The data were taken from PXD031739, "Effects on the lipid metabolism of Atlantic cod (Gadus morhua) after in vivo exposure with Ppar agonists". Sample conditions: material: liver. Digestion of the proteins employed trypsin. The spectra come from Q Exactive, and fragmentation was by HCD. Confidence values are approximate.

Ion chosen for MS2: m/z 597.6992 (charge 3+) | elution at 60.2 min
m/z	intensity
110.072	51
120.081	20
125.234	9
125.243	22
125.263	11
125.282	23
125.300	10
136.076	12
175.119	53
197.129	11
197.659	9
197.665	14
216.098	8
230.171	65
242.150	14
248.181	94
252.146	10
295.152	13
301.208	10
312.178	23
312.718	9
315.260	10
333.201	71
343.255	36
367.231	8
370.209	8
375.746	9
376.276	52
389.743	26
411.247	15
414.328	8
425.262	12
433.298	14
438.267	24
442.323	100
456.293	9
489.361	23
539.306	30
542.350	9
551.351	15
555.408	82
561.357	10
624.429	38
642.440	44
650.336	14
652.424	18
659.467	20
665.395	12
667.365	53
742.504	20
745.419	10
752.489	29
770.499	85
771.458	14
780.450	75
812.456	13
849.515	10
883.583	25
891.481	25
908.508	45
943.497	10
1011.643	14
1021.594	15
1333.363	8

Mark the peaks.
y1 +R (175.12); y2 +H (312.18); y3 +V (411.25); y4 +Q (539.31); y5 +Q (667.37); y6 +L (780.45); y7 +Q (908.51); y8 +L (1021.59); b1 +(+229.16)-L (343.26); b2 +V (442.32); b3 +L (555.41); b4 +S (642.44); b5 +Q (770.50); b6 +L (883.58); b7 +Q (1011.64); y2-NH3 (295.15); y5-NH3 (650.34); y7-NH3 (891.48); b4-H2O (624.43); b5-H2O (752.49); a1 (315.26); a2 (414.33); a5 (742.50); internal SQ (216.10); internal QL (242.15); internal QLQ (370.21); imm(H) (110.07); intact tag (230.17)

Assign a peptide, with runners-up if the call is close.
{"(+229.16)-LVLSQLQLQQVHR": "near certain"}

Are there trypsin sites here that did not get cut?
Missed sites: 0.

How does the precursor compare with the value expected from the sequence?
The error is +1.6 ppm relative to the theoretical m/z of 597.6983.